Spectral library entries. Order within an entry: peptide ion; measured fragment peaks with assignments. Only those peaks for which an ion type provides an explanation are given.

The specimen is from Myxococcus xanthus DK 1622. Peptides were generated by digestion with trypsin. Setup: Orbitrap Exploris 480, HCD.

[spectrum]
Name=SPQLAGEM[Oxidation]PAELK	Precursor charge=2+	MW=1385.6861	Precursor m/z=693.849
258.1094:19.2 <AGE internal>
260.1967:20.2 <y2>
295.1390:12.1 <b3-H2O>
313.1504:30.8 <b3>
398.2432:16.3 <a4>
426.2374:39.0 <b4>
497.2726:29.8 <b5>
557.3315:45.8 <y5>
592.8062:19.2 <y11-H2O²⁺>
650.3402:26.2 <y12²⁺>
661.8511:14.2 <prec-CH4SO²⁺>
683.3303:24.7 <b7>
684.8426:18.3 <prec-H2O²⁺>
704.3582:20.8 <y6>
826.4302:28.9 <y8-CH4SO>
833.4025:11.4 <y7>
890.4297:84.5 <y8>
897.4638:31.9 <y9-CH4SO>
943.4618:33.7 <y9-H2O>
961.4674:100.0 <y9>
1010.5469:24.9 <y10-CH4SO>
1074.5535:54.3 <y10>
1202.6008:13.0 <y11>
Confidence: secure

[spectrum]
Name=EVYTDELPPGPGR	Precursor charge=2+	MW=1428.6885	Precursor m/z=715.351
386.2161:6.4 <y4>
475.2200:5.6 <b4-H2O>
483.2659:10.6 <y5>
580.3208:100.0 <y6>
693.4055:14.1 <y7>
822.4498:10.7 <y8>
937.4742:18.5 <y9>
1201.5905:14.2 <y11>
Confidence: secure